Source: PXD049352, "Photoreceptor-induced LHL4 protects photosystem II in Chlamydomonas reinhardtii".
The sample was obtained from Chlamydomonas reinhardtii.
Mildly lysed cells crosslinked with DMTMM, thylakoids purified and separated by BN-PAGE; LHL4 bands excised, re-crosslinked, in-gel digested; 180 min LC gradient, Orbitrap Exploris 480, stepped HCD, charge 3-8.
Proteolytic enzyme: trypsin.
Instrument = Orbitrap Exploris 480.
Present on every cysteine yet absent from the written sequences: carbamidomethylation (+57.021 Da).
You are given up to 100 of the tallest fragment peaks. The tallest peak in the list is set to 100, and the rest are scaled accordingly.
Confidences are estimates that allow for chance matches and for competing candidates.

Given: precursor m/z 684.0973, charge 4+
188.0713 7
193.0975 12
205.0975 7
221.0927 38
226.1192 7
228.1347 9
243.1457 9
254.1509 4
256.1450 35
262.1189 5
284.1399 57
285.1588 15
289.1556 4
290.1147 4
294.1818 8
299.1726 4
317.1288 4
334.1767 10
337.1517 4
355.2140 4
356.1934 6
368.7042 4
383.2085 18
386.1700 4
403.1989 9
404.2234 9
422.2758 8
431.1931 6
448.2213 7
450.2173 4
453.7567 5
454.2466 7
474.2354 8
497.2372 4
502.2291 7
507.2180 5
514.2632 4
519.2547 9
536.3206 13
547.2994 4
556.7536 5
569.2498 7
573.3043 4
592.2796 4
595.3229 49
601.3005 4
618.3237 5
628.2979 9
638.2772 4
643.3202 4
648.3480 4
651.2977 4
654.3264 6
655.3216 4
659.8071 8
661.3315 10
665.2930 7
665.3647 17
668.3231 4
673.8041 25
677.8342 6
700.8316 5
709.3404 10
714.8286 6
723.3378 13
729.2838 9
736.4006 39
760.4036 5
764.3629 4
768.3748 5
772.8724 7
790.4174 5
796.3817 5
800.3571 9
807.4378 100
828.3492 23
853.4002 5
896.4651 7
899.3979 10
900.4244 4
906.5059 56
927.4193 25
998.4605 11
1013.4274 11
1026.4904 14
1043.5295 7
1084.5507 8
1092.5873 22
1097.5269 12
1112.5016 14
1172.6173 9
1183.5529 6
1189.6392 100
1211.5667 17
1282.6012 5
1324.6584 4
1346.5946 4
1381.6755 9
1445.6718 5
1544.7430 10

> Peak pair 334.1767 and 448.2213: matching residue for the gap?
The gap is 114.0446, which matches asparagine (N), residue mass 114.0429.

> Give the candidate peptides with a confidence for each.
YGLNAVCTHLGCVVPWVAAENKFK
Confidence in the match: 99%

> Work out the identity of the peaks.
294.1818 [y2]; 422.2758 [y3]; 536.3206 [y4]; 665.3647 [y5]; 736.4006 [y6]; 368.7042 [y6^2]; 807.4378 [y7]; 404.2234 [y7^2]; 906.5059 [y8]; 453.7567 [y8^2]; 1092.5873 [y9]; 1189.6392 [y10]; 595.3229 [y10^2]; 573.3043 [y15^3]; 221.0927 [b2]; 334.1767 [b3]; 448.2213 [b4]; 519.2547 [b5]; 618.3237 [b6]; 1346.5946 [b12]; 673.8041 [b12^2]; 1445.6718 [b13]; 723.3378 [b13^2]; 1544.7430 [b14]; 772.8724 [b14^2]; 790.4174 [y7-NH3]; 1172.6173 [y10-NH3]; 431.1931 [b4-NH3]; 502.2291 [b5-NH3]; 601.3005 [b6-NH3]; 998.4605 [b9-H2O]; 665.2930 [b12-NH3^2]; 714.8286 [b13-NH3^2]; 764.3629 [b14-NH3^2]; 1026.4904 [b19-NH3^2]; 193.0975 [a2]; 228.1347 [int LN]; 243.1457 [int NK]; 256.1450 [int PW-CO]; 284.1399 [int PW]; 285.1588 [int GLN]; 299.1726 [int LNA]; 317.1288 [int GCV]; 356.1934 [int GLNA]; 383.2085 [int VPW]; 386.1700 [int AAEN]; 454.2466 [int PWVA]; 654.3264 [int PWVAAE]

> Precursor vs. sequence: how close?
With a calculated m/z of 684.0965, the error comes to +1.2 ppm.

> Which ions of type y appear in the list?
y2, y3, y4, y5, y6, y7, y8, y9, y10 and y15.

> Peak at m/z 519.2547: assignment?
For m/z 519.2547, the assignment is b5: the first 5 residues (YGLNA), charge 1+.

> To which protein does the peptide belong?
Cytochrome b6-f complex iron-sulfur subunit, chloroplastic (petC, P49728), residues 128 to 151.